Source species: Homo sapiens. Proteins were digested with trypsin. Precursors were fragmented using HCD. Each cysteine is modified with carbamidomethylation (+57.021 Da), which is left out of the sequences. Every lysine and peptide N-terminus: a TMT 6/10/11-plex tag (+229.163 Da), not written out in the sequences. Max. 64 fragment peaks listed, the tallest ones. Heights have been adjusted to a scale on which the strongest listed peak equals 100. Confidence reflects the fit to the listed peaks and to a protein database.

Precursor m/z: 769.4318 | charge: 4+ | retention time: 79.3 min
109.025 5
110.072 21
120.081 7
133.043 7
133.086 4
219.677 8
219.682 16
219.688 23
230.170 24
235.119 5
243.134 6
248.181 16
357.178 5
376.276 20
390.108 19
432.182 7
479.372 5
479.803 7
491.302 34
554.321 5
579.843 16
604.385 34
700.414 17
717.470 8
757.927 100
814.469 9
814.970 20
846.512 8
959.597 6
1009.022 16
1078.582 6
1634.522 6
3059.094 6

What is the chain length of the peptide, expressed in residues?
A total of 20 residues.

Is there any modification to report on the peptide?
Negative.

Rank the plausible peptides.
  EKIEAELQDICNDVLELLDK, probability 99%

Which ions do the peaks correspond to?
757.927 (b9 2+); 491.302 (y2); 604.385 (y3); 230.170 (intact tag); 376.276 (y1); 390.108 (int. CND); 700.414 (b8 2+); 579.843 (b6 2+); 1009.022 (b13 2+); 814.469 (b10 2+); 717.470 (y4); 846.512 (y5); 133.043 (imm(C(cam))); 479.803 (b4 2+); 959.597 (y6); 243.134 (int. IE); 357.178 (int. LQD)

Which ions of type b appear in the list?
b4, b6, b8, b9, b10 and b13.

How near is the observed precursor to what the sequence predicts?
The calculated m/z is 769.4279, so the error is +5.0 ppm.

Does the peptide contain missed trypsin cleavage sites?
No cut occurred after K2, so the count is 1.

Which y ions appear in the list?
y1, y2, y3, y4, y5 and y6.